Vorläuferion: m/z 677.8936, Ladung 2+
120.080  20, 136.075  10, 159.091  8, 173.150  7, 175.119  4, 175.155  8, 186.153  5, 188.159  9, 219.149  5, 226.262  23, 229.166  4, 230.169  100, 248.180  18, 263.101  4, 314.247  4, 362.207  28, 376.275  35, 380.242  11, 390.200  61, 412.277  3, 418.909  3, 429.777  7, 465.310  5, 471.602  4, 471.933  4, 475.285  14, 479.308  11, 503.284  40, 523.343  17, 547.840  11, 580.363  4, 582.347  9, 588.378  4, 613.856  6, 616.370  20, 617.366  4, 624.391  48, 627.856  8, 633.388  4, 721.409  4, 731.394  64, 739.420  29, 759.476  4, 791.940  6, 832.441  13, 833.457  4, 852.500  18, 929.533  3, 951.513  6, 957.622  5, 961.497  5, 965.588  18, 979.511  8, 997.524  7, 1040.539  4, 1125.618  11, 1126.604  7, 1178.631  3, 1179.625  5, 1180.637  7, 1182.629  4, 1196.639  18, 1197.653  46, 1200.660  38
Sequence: [+229.1629]-C[+57.0215]LLDTFK[+229.1629]
P(correct): 99%
Next best: -
Modifications: a TMT 6/10/11-plex tag on the N-terminus, carbamidomethylation on C1 and a TMT 6/10/11-plex tag on K7 | Elemental formula: C56[13C]8H105N11[15N]2O16S | Matched intensity: 59% | Bonds covered: 6 of 6 | Source protein: Integrin-linked kinase-associated serine/threonine phosphatase 2C (ILKAP, Q9H0C8) | Protein positions: 190-196 | Taxon: Homo sapiens | Measured neutral mass: 1353.773 Da | Order not fixed by the main ion series: none
Assigned peaks: y1 at 376.275 | y2 at 523.343 | y3 at 624.391 | y4 at 739.420 | y5 at 852.500 | y6 at 965.588 | b1 at 390.200 | b2 at 503.284 | b3 at 616.370 | b4 at 731.394 | b5 at 832.441 | b6 at 979.511 | y4-18 at 721.409 | b6-18 at 961.497 | a1 at 362.207 | a2 at 475.285 | a3 at 588.378 | a6 at 951.513 | immonium F at 120.080 | intact tag at 230.169

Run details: Source species: Homo sapiens. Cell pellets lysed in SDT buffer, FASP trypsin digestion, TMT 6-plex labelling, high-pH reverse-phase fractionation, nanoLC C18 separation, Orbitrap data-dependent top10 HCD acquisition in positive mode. Recorded for this sample: strain: SaOS-2; material: osteosarcoma cells; tmt mix: MST4 overexpression and empty vector control, three replicates each. Enzyme: trypsin. Instrument: Orbitrap Fusion; fragmentation: HCD.